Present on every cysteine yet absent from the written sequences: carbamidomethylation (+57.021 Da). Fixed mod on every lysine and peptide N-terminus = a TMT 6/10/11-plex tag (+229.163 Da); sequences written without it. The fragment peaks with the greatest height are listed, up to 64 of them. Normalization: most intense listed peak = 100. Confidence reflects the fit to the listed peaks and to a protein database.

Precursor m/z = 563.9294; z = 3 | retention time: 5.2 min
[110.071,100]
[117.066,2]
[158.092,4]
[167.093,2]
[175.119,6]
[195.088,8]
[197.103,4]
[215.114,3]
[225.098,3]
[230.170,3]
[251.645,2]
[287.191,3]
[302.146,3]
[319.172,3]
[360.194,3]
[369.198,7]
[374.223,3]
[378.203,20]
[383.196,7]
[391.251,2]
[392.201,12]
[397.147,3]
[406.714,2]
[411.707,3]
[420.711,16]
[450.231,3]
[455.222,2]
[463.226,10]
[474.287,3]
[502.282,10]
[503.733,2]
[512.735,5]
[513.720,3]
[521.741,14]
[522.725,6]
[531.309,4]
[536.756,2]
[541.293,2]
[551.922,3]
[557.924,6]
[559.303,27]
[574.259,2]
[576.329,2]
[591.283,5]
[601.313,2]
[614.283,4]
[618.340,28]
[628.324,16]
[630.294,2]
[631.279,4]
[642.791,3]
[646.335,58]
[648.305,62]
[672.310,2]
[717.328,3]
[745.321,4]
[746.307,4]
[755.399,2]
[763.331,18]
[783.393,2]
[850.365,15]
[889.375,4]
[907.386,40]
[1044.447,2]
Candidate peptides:
#1 GSQGSHGSN[Deamidated]GQGSSGR (prob. 99%)
Formula: C61[13C]4H105N24[15N]O28
Theoretical neutral mass: 1688.7665 Da
Precursor error: -0.1 ppm
Explained intensity: 90%
Protein: Dermokine (Dmkn, Q6P253)
Residues: 230-245
Protein's organism: Mus musculus
Stretches of unproven order: S14-G15
Matched peaks: 175.119 [y1] | 319.172 [y3] | 463.226 [y5] | 591.283 [y6] | 648.305 [y7] | 763.331 [y8] | 850.365 [y9] | 907.386 [y10] | 1044.447 [y11] | 522.725 [y11(2+)] | 287.191 [b1] | 374.223 [b2] | 502.282 [b3] | 559.303 [b4] | 646.335 [b5] | 783.393 [b6] | 392.201 [b6(2+)] | 420.711 [b7(2+)] | 521.741 [b9(2+)] | 614.283 [b11(2+)] | 642.791 [b12(2+)] | 158.092 [y1-NH3] | 215.114 [y2-NH3] | 302.146 [y3-NH3] | 574.259 [y6-NH3] | 630.294 [y7-H2O] | 631.279 [y7-NH3] | 745.321 [y8-H2O] | 746.307 [y8-NH3] | 889.375 [y10-H2O] | 513.720 [y11-H2O(2+)] | 541.293 [b4-H2O] | 628.324 [b5-H2O] | 383.196 [b6-H2O(2+)] | 411.707 [b7-H2O(2+)] | 455.222 [b8-H2O(2+)] | 512.735 [b9-H2O(2+)] | 474.287 [a3] | 531.309 [a4] | 618.340 [a5] | 755.399 [a6] | 557.924 [p-H2O(3+)] | 167.093 [internal HG-CO] | 195.088 [internal HG] | 197.103 [internal SH-CO] | 225.098 [internal SH] | 397.147 [internal HGSN[Deamidated]] | 110.071 [immonium H] | 230.170 [whole tag]

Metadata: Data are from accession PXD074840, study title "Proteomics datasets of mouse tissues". Sample from Mus musculus. Sample conditions: strain: C57BL/6N; sex: male and female mixed in TMT set. Proteins were subjected to digestion with trypsin. The instrument in this experiment was Orbitrap Exploris 240; ions were fragmented by HCD.